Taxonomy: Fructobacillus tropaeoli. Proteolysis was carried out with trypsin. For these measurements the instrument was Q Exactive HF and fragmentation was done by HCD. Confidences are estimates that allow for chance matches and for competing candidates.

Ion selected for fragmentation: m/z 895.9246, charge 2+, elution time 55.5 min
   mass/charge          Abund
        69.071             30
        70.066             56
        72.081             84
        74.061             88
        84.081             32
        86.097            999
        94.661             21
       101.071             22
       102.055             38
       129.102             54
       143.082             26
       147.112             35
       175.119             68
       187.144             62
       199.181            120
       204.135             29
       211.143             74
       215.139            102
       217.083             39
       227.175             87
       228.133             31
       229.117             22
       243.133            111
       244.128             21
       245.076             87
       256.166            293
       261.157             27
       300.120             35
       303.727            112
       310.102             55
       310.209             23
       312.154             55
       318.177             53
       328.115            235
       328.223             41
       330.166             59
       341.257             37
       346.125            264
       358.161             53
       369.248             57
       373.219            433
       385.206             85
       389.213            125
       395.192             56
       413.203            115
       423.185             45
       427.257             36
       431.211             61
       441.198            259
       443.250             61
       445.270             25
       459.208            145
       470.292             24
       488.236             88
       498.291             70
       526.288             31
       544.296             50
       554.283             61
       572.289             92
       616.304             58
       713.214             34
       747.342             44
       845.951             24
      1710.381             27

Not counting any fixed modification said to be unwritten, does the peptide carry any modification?
No, none.

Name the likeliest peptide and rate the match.
1. EDTLLINNMMQDPTR, probability 0.99

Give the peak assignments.
70.07 -> immonium P, 74.06 -> immonium T, 86.10 -> immonium L/I, 101.07 -> immonium Q, 102.06 -> a(1), 175.12 -> y(1), 187.14 -> internal-TL-28, 199.18 -> internal-LL-28, 215.14 -> internal-TL, 217.08 -> a(2), 227.18 -> internal-LL, 228.13 -> internal-IN, 245.08 -> b(2), 310.21 -> internal-TLL-18, 312.15 -> internal-DTL-18, 328.12 -> b(3)-18, 328.22 -> internal-TLL, 330.17 -> internal-DTL, 346.13 -> b(3), 373.22 -> y(3), 431.21 -> a(4), 441.20 -> b(4)-18, 443.25 -> internal-DTLL, 459.21 -> b(4), 544.30 -> a(5), 554.28 -> b(5)-18, 572.29 -> b(5), 616.30 -> y(5), 747.34 -> y(6)

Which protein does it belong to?
diphosphomevalonate decarboxylase (R53137_KAKDMLNK_00171, A0ABM9MML9), residues 53 to 67 (not unique: other genes encoding it, 1).

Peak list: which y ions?
y1, y3, y5 and y6.

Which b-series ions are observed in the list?
b2, b3, b4 and b5.

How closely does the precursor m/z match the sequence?
Against the calculated m/z of 895.9242, the error is +0.4 ppm.